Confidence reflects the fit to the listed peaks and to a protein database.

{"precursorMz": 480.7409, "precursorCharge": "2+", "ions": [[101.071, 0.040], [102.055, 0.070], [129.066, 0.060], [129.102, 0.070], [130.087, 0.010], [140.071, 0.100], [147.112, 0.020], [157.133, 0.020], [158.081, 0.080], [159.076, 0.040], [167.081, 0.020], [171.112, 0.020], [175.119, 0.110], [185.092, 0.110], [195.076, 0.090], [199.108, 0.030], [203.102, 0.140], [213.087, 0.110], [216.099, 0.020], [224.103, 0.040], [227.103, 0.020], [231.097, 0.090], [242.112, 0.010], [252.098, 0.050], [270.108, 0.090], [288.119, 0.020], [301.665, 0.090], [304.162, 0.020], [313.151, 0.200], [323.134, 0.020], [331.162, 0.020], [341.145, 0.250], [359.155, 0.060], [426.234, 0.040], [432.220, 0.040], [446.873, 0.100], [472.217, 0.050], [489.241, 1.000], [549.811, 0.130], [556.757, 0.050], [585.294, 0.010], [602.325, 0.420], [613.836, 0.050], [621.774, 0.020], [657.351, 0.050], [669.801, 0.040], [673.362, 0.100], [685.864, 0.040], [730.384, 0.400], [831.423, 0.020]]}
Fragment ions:
m/z 175.119: y1
m/z 304.162: y2
m/z 432.220: y3
m/z 489.241: y4
m/z 602.325: y5
m/z 301.665: y5++
m/z 673.362: y6
m/z 730.384: y7
m/z 831.423: y8
m/z 231.097: b2
m/z 288.119: b3
m/z 359.155: b4
m/z 472.217: y4-NH3
m/z 585.294: y5-NH3
m/z 213.087: b2-H2O
m/z 270.108: b3-H2O
m/z 341.145: b4-H2O
m/z 102.055: a1
m/z 203.102: a2
m/z 331.162: a4
m/z 129.066: internal GA
m/z 159.076: internal TG
m/z 171.112: internal IG
m/z 101.071: imm. Q
Putative peptide: ETGAIGQER
Assignment confidence: 99%
Alternative assignments: none
Modified residues: none | Elemental formula: C38H65N13O16 | Precursor mass error: +0.0 ppm | Explained intensity: 70% | Cleavages seen: 8 of 8 | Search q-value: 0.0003 | From protein: Spectrin beta chain, erythrocytic (Sptb, P15508) | Position in protein: 1730-1738 | Organism: Mus musculus | Neutral mass: 959.467 Da

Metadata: The biological source of the sample is Mus musculus. Sample conditions: material: brain. enzyme=trypsin. Acquisition was done on Q Exactive.